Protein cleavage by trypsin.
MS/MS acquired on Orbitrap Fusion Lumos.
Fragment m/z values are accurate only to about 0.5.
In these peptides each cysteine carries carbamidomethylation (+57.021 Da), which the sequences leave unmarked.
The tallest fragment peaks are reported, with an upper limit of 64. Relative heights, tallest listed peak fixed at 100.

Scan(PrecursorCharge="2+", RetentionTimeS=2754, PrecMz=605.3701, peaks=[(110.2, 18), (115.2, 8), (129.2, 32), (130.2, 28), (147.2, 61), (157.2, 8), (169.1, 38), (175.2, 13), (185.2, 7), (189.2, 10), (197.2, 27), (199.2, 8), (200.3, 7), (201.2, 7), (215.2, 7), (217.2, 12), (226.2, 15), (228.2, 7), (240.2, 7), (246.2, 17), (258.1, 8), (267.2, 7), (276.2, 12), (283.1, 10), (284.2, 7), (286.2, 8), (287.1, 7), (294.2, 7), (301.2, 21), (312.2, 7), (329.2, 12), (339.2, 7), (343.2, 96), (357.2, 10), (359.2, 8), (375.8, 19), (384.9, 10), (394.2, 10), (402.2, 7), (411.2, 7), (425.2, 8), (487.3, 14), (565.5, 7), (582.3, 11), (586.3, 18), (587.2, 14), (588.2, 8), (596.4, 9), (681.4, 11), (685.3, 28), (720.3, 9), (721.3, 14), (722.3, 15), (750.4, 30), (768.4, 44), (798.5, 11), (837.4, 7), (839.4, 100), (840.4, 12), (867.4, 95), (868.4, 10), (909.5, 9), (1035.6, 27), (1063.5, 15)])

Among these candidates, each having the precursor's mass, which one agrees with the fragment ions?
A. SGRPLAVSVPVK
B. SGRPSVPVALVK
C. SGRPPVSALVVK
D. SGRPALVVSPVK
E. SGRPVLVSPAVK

Chosen: A (SGRPLAVSVPVK). Tally of matched b and y ions: 11 for A, 7 for B, 6 for C, 9 for D and 6 for E.

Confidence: 99%
Peak assignments:
  129.2 y1-H2O
  147.2 y1
  228.2 y2-H2O
  246.2 y2
  283.1 b3-H2O
  301.2 b3
  343.2 y3
  384.9 b8++
  425.2 y4-NH3
  582.3 b6
  596.4 parent-H2O++
  681.4 b7
  750.4 b8-H2O
  768.4 b8
  839.4 a9
  867.4 b9
  868.4 b9 isotope
  909.5 y9
  1063.5 b11